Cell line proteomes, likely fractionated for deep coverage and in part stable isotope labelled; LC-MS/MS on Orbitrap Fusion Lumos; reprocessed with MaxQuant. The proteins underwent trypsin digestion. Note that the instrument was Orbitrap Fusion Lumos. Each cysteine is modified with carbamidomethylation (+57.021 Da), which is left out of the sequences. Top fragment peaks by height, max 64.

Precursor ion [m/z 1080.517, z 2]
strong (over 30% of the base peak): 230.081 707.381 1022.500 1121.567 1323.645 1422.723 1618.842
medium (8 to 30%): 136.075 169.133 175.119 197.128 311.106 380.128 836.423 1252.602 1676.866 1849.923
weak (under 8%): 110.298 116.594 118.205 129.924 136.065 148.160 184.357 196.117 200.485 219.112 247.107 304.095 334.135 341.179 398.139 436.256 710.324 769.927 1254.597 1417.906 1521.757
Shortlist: {"YM[Oxidation]SSGPVVAMVWEGYNVVR": "near certain, 99%"}
Modifications: oxidation on M2
Formula: C97H146N24O28S2
Calculated monoisotopic mass: 2159.0180 Da
Bond coverage: 11 of 18
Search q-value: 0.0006
Precursor neutral mass: 2159.019 Da
Annotation:
| m/z | ion |
|---|---|
| 175.119 | y1 |
| 707.381 | y6 |
| 836.423 | y7 |
| 1022.500 | y8 |
| 1121.567 | y9 |
| 1252.602 | y10 |
| 1323.645 | y11 |
| 1422.723 | y12 |
| 1618.842 | y14 |
| 1849.923 | y17 |
| 311.106 | b2 |
| 398.139 | b3 |
| 247.107 | b2-CH4SO |
| 380.128 | b3-H2O |
| 169.133 | PV-CO internal |
| 197.128 | PV internal |
| 341.179 | SGPV internal |
| 136.075 | immonium Y |